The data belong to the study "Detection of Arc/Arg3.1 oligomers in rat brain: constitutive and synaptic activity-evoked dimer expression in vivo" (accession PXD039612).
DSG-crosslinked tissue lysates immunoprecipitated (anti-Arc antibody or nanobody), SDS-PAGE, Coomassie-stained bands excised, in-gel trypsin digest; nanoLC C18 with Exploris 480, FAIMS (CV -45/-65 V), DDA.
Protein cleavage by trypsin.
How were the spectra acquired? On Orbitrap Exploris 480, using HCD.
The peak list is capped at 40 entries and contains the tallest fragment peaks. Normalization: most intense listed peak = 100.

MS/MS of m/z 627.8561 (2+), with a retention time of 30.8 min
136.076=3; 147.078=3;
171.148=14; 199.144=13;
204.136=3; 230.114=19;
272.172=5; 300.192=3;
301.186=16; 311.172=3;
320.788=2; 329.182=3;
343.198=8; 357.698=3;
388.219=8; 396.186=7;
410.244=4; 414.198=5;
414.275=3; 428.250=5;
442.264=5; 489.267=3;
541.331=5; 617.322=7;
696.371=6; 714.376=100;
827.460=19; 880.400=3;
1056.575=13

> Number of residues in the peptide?
It contains 13 residues.

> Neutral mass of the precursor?
Using (m/z − 1.00728) × 2, the mass is 1253.698 Da.

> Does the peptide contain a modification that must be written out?
No, nothing to report.

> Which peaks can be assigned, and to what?
171.148 a2+, 199.144 b2+, 204.136 y2+, 230.114 int TQ, 300.192 b3+, 301.186 y3+, 311.172 int VTQ-H2O, 329.182 int VTQ, 343.198 int TQL, 357.698 y8++, 388.219 y4+, 410.244 b4-H2O+, 414.198 int PGATS, 428.250 b4+, 442.264 int VTQL, 489.267 y5+, 541.331 b5+, 617.322 y7+, 696.371 y8-H2O+, 714.376 y8+, 827.460 y9+, 1056.575 y11+

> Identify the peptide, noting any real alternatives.
VVTQLPGATSPGK (secure)

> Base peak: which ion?
For m/z 714.376, the assignment is y8+: the last 8 residues (PGATSPGK), charge 1+.

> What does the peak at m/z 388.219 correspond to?
The peak at m/z 388.219 comes from y4+, that is, the last 4 residues (SPGK), charge 1+.

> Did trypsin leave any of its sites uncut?
Missed sites: 0.